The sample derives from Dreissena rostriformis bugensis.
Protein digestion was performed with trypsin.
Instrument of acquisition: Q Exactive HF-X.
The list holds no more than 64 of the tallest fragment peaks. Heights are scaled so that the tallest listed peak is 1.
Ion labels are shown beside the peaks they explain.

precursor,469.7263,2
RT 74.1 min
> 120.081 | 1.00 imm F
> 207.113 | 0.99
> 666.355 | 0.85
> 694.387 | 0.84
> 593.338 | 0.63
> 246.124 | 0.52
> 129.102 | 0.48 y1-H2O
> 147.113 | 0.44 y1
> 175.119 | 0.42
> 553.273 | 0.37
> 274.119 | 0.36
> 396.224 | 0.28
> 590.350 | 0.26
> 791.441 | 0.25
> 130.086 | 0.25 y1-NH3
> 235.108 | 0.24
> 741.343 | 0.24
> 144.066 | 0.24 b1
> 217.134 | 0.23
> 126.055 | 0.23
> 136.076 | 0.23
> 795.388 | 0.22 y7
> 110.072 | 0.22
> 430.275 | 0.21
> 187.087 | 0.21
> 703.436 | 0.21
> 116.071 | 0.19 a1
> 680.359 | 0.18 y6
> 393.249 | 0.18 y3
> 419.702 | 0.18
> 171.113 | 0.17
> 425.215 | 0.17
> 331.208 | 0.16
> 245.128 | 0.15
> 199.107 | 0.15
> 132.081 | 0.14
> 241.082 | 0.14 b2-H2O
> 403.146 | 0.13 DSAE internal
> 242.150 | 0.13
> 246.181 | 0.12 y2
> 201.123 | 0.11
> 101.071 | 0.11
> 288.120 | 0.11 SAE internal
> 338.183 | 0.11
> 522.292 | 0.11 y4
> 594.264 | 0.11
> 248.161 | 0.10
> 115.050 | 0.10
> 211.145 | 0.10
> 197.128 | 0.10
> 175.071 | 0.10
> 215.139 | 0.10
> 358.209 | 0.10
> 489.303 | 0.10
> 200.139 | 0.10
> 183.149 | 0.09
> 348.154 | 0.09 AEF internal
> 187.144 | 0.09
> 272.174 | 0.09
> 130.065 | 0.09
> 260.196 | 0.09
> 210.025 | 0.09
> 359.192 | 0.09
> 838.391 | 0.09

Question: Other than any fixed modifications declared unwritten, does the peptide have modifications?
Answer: Yes, record acetylation on the N-terminus.

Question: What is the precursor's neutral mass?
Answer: Neutral mass = 2 × (m/z − 1.00728) = 937.438 Da.

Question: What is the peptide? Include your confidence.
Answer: (ac)-TDSAEFVK
Chance of being right: 99%
Other candidates: none in contention

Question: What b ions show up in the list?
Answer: b1.

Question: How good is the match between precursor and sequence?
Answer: Since the calculated m/z is 469.7269, the error works out to -1.3 ppm.